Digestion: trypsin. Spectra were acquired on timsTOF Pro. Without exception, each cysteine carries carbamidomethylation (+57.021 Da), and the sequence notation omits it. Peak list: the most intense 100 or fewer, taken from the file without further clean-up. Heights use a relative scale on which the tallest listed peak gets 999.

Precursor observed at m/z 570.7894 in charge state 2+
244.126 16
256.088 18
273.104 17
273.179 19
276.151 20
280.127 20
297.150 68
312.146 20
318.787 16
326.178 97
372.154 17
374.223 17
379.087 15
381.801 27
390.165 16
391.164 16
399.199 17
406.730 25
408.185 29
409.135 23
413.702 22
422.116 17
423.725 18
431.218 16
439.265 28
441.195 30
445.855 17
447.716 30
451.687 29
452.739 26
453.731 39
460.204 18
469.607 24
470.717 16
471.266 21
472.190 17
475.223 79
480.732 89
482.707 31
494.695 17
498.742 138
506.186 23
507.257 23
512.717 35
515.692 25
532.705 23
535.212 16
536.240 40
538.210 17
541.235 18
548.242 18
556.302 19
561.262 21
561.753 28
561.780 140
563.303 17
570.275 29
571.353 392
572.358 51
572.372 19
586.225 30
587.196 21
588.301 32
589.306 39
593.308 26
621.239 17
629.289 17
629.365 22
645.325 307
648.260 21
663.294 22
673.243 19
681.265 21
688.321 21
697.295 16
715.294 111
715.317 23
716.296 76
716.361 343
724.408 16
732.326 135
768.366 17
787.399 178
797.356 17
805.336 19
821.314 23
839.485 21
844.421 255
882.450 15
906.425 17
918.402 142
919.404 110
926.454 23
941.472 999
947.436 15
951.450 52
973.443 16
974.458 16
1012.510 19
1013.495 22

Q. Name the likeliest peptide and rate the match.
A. QAPGAAGLGQDR
Est. probability: 0.99
Could also be: none close

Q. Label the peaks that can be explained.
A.
- y4+, 475.223
- y5+, 588.301
- y6+, 645.325
- y7+, 716.361
- y8+, 787.399
- y9+, 844.421
- y10+, 941.472
- y11+, 1012.510
- b3+, 297.150
- b3-NH3+, 280.127
- b5-NH3+, 408.185
- b7-NH3+, 536.240
- precursor-H2O++, 561.780

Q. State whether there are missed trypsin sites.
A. None.

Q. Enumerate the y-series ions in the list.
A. y4, y5, y6, y7, y8, y9, y10 and y11.

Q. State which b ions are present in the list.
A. b3.

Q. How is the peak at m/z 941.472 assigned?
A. At m/z 941.472 the ion is y10+, which denotes the last 10 residues (PGAAGLGQDR), charge 1+.